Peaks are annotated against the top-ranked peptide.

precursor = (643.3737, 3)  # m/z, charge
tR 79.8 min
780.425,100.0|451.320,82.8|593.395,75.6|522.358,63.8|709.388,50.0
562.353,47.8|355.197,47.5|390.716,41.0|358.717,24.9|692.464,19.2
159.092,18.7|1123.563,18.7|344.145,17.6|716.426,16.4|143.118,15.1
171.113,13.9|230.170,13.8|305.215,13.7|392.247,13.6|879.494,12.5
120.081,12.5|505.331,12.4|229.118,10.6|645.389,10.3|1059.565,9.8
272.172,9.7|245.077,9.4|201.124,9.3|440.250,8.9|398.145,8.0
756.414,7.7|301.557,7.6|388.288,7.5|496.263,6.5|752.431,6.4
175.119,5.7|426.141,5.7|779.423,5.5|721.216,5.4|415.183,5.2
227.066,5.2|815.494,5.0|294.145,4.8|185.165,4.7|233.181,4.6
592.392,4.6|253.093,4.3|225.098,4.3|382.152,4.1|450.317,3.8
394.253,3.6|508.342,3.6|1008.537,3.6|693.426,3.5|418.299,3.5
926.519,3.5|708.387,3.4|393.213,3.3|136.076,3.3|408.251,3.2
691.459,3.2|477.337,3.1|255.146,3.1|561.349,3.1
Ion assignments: {"143.12": "internal LG-CO", "171.11": "internal LG", "201.12": "internal VE-CO", "227.07": "internal ED-H2O", "229.12": "internal VE", "245.08": "internal ED", "305.22": "tag ion", "344.15": "internal VED", "392.25": "b1", "415.18": "internal AVED", "451.32": "y1", "477.34": "a2", "505.33": "b2", "522.36": "y2", "562.35": "b3", "593.40": "y3", "645.39": "b4-CH4SO", "692.46": "y4", "709.39": "b4", "716.43": "b5-CH4SO", "752.43": "a5", "780.43": "b5", "815.49": "b6-CH4SO", "879.49": "b6", "1008.54": "b7", "1059.57": "b8-CH4SO", "1123.56": "b8"}
Leading candidate: [TMTpro]-SLGM[Oxidation]AVEDLVAAK[TMTpro], 99%
Formula: C72[13C]14H148N16[15N]4O26S
Intensity explained: 68%
Bond coverage: 12 of 12

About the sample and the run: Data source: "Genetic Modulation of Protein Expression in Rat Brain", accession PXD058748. The sample comes from Rattus norvegicus. The sample: material: whole brain. Protease for the digest: trypsin. Run on Orbitrap Fusion, fragmented with HCD.